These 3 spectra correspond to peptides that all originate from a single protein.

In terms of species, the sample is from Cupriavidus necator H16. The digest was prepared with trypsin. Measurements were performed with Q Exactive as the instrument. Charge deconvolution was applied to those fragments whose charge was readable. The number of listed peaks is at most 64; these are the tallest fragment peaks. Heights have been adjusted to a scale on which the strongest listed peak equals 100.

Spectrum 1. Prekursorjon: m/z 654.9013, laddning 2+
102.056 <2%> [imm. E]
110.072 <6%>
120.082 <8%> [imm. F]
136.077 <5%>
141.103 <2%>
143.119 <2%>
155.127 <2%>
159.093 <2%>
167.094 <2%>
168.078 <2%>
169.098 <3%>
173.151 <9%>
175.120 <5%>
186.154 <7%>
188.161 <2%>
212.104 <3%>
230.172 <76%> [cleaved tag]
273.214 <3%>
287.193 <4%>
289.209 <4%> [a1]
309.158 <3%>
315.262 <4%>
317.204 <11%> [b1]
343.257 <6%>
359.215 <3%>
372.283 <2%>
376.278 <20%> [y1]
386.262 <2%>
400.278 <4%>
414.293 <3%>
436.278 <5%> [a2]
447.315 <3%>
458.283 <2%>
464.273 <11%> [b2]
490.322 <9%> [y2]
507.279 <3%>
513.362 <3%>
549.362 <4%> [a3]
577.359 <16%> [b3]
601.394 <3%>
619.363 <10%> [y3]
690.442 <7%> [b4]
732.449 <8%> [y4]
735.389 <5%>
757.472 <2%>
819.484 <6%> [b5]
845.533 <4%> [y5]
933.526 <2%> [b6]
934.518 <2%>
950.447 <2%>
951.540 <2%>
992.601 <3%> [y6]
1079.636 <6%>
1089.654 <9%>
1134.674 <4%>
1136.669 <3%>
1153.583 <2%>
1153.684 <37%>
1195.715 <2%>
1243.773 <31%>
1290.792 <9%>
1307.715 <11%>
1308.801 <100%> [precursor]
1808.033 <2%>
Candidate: [+229.1629]-SFLLENK[+229.1629]
Confidence: 0.99

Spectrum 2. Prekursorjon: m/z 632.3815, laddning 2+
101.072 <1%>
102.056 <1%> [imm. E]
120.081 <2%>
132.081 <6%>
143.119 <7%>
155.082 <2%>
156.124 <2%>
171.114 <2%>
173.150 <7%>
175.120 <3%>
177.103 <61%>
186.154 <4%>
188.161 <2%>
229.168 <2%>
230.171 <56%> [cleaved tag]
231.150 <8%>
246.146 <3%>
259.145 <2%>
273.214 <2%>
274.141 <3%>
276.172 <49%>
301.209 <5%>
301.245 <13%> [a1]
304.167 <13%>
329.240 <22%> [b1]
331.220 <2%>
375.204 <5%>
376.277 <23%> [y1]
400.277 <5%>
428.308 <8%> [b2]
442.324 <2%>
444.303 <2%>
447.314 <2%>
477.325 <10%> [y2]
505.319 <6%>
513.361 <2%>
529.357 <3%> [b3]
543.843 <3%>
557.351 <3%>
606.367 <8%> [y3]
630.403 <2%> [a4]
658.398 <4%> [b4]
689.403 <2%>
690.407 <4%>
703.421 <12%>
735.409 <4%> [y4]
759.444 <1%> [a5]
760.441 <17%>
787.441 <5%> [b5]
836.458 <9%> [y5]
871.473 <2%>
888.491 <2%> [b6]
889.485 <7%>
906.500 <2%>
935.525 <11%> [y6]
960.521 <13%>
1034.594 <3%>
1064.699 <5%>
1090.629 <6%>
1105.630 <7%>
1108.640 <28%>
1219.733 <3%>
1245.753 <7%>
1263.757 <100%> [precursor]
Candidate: [+229.1629]-VVTEETK[+229.1629]
Confidence: 0.99

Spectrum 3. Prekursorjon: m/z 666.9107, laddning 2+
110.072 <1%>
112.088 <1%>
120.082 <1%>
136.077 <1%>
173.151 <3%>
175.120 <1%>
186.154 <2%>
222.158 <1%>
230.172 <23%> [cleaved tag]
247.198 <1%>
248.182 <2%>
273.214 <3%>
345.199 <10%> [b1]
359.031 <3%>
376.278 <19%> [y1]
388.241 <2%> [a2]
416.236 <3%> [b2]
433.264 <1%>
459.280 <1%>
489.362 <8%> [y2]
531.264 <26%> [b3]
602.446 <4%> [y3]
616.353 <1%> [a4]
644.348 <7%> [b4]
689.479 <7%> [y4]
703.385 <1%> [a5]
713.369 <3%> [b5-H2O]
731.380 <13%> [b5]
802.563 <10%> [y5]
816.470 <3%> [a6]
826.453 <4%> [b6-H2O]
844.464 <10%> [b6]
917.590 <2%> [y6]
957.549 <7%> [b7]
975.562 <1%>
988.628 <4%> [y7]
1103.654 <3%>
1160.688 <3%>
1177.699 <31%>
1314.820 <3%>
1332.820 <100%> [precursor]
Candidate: [+229.1629]-DADLSLIK[+229.1629]
Confidence: 0.99

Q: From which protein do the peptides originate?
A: Ketol-acid reductoisomerase (NADP(+)) (ilvC, Q0KCU2).

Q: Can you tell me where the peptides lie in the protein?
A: DADLSLIK (8-15), VVTEETK (265-271), SFLLENK (289-295).

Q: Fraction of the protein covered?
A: 22 of 338 residues, which is 7%.